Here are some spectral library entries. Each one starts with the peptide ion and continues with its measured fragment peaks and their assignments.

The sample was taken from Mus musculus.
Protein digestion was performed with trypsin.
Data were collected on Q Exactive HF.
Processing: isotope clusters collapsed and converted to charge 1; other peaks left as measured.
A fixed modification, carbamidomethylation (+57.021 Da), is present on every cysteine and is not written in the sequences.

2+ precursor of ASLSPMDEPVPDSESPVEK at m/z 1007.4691
153.1021(16)
159.0765(33) "b2"
173.1288(17) "internal-SL-CO"
201.1058(33) "internal-PM-CO"
201.1234(34) "internal-SL"
229.1003(18) "internal-PM"
254.1499(118) "b3-H2O"
258.1449(18) "y2-H2O"
270.1445(11) "internal-SLS-H2O"
272.1606(20) "b3"
276.1551(32) "y2"
288.1548(19) "internal-SLS"
314.1703(16)
341.1821(51) "b4-H2O"
344.1276(147) "internal-PMD"
359.1929(115) "b4"
413.2033(12) "internal-ESPV"
431.1593(22) "internal-SPMD"
445.1750(20)
472.2766(198) "y4"
473.1699(215) "internal-PMDE"
516.1918(14) "internal-PDSES"
544.2051(12)
559.3091(92) "y5"
560.2025(42)
570.2241(19) "internal-PMDEP"
669.2916(88) "internal-PMDEPV"
712.3109(17)
775.3840(98) "y7"
813.3444(49) "b8-H2O"
831.3538(29) "b8"
841.3563(15)
987.4636(745) "y9"
1027.4785(68) "b10"
1086.5319(29) "y10"
1183.5842(784) "y11"
1294.6213(85) "y12-H2O"
1312.6288(114) "y12"
1427.6615(61) "y13"
1428.6498(72)
1559.6968(36)
1637.7323(27) "y15-H2O"
1655.7456(999) "y15"
1742.7729(116) "y16"
1742.7931(10)
1781.7139(10)
Confidence in the match: almost certain

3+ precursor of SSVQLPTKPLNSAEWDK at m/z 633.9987
147.0763(39) "a2"
147.1127(105) "y1"
159.0914(19) "immonium W"
159.1127(24) "internal-SV-CO"
166.0864(19)
171.1125(51) "internal-PT-CO"
175.0712(61) "b2"
175.1188(46)
183.1491(23)
187.1076(21) "internal-SV"
197.1282(60)
199.1076(65) "internal-PT"
201.1230(79)
205.0969(15)
207.1125(24)
211.1079(17)
214.1545(95) "internal-QL-CO"
215.1390(24)
224.1390(19)
225.1231(19)
228.1340(222) "internal-VQ"
229.1183(18)
230.1496(71) "internal-TK"
235.1076(37)
242.1495(38) "internal-QL"
243.1340(29)
256.1290(197) "b3-H2O"
260.1965(48)
262.1394(50) "y2"
274.1393(35) "b3"
291.1655(20)
315.1657(18) "internal-SVQ"
327.2022(169) "internal-PTK"
329.1925(33)
341.2177(30) "internal-VQL"
402.1972(72) "b4"
448.2196(62) "y3"
471.2540(17)
497.2717(21) "b5-H2O"
515.2822(40) "b5"
546.2939(15)
577.2598(33) "y4"
612.2986(26) "internal-PLNSAE"
632.3209(17)
648.2994(40) "y5"
735.3296(46) "y6"
778.3624(45)
804.9235(38) "y14-H2O++"
849.3737(59) "y7"
857.2902(52)
863.9599(18)
933.4804(28)
1037.5511(390)
1041.5040(15) "y9-H2O"
1059.5103(763) "y9"
1187.6046(162) "y10"
1288.6500(53) "y11"
1368.6840(56) "y12-NH3"
1385.7057(999) "y12"
1498.7888(455) "y13"
1608.8375(60) "y14-H2O"
1609.8268(195) "y14-NH3"
1626.8429(67) "y14"
1897.9554(230)
Confidence in the match: almost certain